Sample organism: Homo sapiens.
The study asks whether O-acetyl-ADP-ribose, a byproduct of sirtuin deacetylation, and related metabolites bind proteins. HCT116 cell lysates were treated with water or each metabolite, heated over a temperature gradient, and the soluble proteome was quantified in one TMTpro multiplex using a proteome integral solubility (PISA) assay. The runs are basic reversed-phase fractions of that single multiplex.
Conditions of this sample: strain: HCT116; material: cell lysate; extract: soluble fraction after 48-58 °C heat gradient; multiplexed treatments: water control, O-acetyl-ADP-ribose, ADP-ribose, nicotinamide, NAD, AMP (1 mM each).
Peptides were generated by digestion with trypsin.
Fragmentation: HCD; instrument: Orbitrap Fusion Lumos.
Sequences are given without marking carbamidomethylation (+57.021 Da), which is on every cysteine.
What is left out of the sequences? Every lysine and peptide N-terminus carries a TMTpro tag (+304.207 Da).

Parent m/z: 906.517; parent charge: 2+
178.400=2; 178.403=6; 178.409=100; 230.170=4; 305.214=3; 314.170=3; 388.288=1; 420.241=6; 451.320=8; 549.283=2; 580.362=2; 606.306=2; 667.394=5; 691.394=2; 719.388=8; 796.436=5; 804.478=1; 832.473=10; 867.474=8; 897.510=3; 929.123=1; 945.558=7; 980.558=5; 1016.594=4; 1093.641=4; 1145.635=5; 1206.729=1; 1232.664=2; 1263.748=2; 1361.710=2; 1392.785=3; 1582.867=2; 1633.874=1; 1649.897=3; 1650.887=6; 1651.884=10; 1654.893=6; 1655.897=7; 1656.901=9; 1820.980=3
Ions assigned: 305.21 [tag ion] | 314.17 [internal LAE] | 420.24 [b1] | 451.32 [y1] | 549.28 [b2] | 580.36 [y2] | 606.31 [b3] | 667.39 [y3] | 691.39 [a4] | 719.39 [b4] | 796.44 [y4] | 804.48 [a5] | 832.47 [b5] | 867.47 [y5] | 897.51 [p-18^2] | 945.56 [b6] | 980.56 [y6] | 1016.59 [b7] | 1093.64 [y7] | 1145.64 [b8] | 1206.73 [y8] | 1232.66 [b9] | 1263.75 [y9] | 1361.71 [b10] | 1392.79 [y10]
Proposed sequence: DEGLLLAESEK
Confidence in the match: confident
Close rivals: none close
Mods: only the fixed ones | Molecular formula: C67[13C]14H136N14[15N]4O27 | Matched intensity: 39% | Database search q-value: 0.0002 | Source protein: Rootletin (CROCC, Q5TZA2) | Taxon: Homo sapiens | Precursor neutral mass: 1811.019 Da | Order not shown by the fragments: none